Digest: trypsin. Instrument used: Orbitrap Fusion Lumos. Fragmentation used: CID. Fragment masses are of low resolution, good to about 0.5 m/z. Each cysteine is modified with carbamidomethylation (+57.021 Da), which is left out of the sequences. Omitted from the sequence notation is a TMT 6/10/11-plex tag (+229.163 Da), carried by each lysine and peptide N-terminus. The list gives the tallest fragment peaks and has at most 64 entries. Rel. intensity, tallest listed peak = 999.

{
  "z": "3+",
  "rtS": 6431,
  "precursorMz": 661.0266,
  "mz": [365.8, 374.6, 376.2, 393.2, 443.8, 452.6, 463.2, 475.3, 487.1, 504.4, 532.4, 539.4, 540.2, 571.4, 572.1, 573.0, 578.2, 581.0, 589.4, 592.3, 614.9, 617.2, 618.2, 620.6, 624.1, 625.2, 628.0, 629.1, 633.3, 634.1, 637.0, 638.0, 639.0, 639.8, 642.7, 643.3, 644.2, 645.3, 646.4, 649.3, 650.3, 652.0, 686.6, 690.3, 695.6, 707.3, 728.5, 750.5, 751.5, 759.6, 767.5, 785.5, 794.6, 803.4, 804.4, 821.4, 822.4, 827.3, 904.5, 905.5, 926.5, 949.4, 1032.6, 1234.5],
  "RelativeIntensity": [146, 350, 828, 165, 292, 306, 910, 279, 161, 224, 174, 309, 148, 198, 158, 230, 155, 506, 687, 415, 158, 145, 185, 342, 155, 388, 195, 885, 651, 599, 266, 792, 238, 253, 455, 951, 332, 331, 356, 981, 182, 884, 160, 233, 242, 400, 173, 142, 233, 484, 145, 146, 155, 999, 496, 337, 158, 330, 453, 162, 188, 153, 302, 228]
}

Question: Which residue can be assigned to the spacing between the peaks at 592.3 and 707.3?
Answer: A gap of 115.0 fits aspartate (D), residue mass 115.0.

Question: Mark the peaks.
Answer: 376.2 = y1, 463.2 = y2, 592.3 = y3, 707.3 = y4, 821.4 = y5, 949.4 = y6, 475.3 = y6++, 539.4 = y7++, 646.4 = y9++, 904.5 = b6, 452.6 = b6++, 1032.6 = b7, 581.0 = b8++, 638.0 = b9++, 695.6 = b10++, 785.5 = b5-H2O, 443.8 = b6-H2O++, 589.4 = b3 or y8++, 690.3 = b4 or y4-NH3, 822.4 = y5 M+1, 905.5 = b6 M+1

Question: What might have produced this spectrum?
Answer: M[Oxidation]VLTLTQQNDESK, very strong

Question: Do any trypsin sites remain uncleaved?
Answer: Missed cleavages: none.

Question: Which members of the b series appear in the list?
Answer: b6, b7, b8, b9 and b10.